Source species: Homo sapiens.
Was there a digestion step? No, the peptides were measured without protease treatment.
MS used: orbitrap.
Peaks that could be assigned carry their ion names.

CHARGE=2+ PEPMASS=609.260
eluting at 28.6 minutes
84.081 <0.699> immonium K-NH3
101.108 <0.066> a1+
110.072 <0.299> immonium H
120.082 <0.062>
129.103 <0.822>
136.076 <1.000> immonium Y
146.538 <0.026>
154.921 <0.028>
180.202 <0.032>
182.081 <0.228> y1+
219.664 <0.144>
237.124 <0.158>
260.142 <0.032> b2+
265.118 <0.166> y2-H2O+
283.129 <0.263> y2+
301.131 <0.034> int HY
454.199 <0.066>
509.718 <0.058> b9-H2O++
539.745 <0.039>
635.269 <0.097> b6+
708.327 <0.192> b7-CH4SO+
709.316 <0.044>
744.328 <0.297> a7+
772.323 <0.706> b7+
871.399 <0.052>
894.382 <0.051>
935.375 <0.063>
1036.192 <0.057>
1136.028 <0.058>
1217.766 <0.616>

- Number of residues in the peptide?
  The peptide is 10 residues long.

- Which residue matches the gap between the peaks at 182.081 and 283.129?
  The residue matching the gap of 101.048 is threonine (T), residue mass 101.048.

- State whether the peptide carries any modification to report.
  Yes, namely oxidation on M3.

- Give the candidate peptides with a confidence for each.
  #1 KMM(ox)NGGHYTY	0.95

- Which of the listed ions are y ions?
  y1 and y2.